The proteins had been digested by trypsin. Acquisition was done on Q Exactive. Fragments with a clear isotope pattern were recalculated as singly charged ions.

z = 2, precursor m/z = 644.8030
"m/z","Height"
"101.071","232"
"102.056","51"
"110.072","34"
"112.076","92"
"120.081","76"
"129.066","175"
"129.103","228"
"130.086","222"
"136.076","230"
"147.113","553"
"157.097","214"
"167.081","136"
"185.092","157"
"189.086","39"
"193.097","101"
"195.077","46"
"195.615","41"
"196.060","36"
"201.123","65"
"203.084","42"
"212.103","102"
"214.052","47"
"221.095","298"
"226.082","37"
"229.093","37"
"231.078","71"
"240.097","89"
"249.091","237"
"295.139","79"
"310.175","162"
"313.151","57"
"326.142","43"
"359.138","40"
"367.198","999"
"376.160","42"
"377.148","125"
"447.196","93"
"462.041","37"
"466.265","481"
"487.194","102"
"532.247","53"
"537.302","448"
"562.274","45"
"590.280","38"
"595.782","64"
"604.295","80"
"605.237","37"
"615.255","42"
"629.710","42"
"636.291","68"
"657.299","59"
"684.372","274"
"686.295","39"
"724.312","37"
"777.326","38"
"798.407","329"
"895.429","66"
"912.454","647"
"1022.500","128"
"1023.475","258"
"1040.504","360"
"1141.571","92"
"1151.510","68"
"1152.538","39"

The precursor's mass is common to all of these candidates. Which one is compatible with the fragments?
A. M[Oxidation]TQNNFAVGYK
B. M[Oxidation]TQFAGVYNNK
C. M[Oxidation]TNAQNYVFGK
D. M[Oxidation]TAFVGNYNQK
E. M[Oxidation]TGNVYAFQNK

It is A, M[Oxidation]TQNNFAVGYK. Ion types: b and y; matched: 13 for A, 6 for B, 4 for C, 4 for D and 4 for E.

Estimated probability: 0.99
Ion assignments:
147.113: y1
310.175: y2
367.198: y3
466.265: y4
537.302: y5
684.372: y6
798.407: y7
912.454: y8
1040.504: y9
1141.571: y10
249.091: b2
377.148: b3
605.237: b5
129.103: y1-H2O
130.086: y1-NH3
895.429: y8-NH3
562.274: y10-H2O^2
185.092: b2-CH4SO
231.078: b2-H2O
313.151: b3-CH4SO
359.138: b3-H2O
221.095: a2
636.291: parent-NH3^2
157.097: internal-VG
229.093: internal-NN
376.160: internal-NNF
447.196: internal-NNFA
101.071: imm Q
120.081: imm F
136.076: imm Y